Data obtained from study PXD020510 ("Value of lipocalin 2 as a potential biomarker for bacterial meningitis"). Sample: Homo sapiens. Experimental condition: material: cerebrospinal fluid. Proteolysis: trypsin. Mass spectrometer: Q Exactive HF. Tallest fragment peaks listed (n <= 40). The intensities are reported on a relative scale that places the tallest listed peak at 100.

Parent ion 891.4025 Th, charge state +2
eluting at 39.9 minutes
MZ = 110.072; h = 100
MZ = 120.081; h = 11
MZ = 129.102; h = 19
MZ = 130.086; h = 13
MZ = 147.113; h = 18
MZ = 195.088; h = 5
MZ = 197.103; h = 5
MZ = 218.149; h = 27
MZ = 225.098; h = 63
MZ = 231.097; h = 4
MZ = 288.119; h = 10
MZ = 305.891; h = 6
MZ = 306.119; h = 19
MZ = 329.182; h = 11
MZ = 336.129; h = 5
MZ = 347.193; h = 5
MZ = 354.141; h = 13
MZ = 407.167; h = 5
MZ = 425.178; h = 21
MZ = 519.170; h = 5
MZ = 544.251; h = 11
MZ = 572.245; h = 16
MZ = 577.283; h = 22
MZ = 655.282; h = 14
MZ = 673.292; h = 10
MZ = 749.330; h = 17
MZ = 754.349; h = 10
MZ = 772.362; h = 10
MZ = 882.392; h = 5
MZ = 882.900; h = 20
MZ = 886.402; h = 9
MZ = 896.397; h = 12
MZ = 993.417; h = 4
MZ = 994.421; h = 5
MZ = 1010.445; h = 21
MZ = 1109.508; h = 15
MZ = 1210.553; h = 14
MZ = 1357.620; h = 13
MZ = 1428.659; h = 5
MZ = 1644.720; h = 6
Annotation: y1 +K (147.113), y2 +A (218.149), y3 +E (347.193), y5 +TE (577.283), y7 +GD (749.330), y8 +F (896.397), y9 +N (1010.445), y10 +V (1109.508), y11 +T (1210.553), y12 +F (1357.620), y13 +A (1428.659), y15 +SE (1644.720), b2 +HS (225.098), b3 +E (354.141), b4 +A (425.178), b5 +F (572.245), b6 +T (673.292), b7 +V (772.362), b8 +N (886.402), y1-18 (129.102), y1-17 (130.086), y3-18 (329.182), y9-17 (993.417), b3-18 (336.129), b4-18 (407.167), b6-18 (655.282), b7-18 (754.349), a2 (197.103), a5 (544.251), precursor-18^2 (882.392), internal-TE (231.097), internal-SEA (288.119), imm. H (110.072), imm. F (120.081), y9-17 M+1 (994.421)
Interpretation: HSEAFTVNFGDTEEAK, 0.99
Theoretical neutral mass: 1780.7904 Da; Matched intensity: 91%; Backbone bonds with an ion: 13 of 15; Species: Homo sapiens; Observed mass: 1780.790 Da